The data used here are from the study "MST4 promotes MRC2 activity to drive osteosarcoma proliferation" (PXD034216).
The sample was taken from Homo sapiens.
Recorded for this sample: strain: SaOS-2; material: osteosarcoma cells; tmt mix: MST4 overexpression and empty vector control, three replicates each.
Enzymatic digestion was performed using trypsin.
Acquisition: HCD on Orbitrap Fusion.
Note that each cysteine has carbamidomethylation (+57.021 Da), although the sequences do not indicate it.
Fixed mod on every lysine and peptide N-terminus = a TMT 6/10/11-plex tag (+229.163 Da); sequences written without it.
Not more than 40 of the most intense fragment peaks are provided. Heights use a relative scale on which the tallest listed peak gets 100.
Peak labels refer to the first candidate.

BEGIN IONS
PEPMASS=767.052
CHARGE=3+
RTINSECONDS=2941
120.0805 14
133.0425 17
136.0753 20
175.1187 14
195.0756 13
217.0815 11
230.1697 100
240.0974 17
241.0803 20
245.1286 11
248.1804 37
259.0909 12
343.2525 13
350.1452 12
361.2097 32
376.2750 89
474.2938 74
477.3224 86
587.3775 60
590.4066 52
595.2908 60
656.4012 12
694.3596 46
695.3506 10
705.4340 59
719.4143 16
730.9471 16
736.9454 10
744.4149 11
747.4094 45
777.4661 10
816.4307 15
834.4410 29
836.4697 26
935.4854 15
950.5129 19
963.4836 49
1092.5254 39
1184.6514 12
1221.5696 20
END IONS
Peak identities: y1 +K 376.2750, y2 +T 477.3224, y3 +L 590.4066, y4 +D 705.4340, y5 +M 836.4697, y6 +N 950.5129, b1 +M 361.2097, b2 +I 474.2938, b3 +I 587.3775, b4 +C 747.4094, b5 +S 834.4410, b6 +E 963.4836, b7 +E 1092.5254, b8 +E 1221.5696, b5-H2O 816.4307, a4 719.4143, a6 935.4854, SE internal 217.0815, EE-H2O internal 241.0803, EE internal 259.0909, imm. C(cam) 133.0425, cleaved tag 230.1697
Peptide call: MIICSEEEQNMDLTK, very high
Mods: only the fixed ones | Chemical formula: C90[13C]8H165N21[15N]2O33S3 | Calculated mass: 2298.1311 Da | Cleavages seen: 14 of 14 | Protein's organism: Homo sapiens